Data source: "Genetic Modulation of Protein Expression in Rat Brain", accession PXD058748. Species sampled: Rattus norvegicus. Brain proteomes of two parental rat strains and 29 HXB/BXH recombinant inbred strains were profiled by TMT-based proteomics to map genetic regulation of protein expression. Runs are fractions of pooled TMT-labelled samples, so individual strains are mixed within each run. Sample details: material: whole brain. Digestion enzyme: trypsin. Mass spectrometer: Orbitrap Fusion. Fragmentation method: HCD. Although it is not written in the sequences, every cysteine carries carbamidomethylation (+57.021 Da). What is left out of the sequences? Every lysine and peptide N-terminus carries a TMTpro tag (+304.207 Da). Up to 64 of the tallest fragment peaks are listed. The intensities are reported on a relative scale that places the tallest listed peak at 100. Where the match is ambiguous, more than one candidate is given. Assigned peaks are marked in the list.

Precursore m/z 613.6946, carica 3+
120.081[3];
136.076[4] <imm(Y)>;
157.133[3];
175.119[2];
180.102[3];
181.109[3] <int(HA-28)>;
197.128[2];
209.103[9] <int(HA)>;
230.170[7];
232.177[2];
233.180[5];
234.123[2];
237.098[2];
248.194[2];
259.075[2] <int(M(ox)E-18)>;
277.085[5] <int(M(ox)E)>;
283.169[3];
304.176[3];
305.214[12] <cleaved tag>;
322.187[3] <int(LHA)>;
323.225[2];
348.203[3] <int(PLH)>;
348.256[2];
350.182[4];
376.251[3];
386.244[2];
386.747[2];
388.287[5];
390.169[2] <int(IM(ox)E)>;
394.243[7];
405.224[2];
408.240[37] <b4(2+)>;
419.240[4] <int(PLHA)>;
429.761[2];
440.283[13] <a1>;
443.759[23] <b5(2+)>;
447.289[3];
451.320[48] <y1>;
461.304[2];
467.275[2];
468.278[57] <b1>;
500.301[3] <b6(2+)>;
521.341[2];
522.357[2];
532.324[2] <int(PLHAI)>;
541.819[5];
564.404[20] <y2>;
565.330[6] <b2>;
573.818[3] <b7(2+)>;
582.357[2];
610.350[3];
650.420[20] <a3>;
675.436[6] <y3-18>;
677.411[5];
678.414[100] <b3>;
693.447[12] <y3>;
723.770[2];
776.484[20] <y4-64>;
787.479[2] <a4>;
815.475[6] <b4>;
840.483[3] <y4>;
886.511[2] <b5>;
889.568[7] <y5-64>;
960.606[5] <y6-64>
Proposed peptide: YPLHAIM(ox)EIK 0.99
Monoisotopic mass: 1838.0621 Da
Mass error: -0.1 ppm
Share of listed intensity explained: 82%
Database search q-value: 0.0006
Organism: Rattus norvegicus
Measured neutral mass: 1838.062 Da
Order taken from the database: none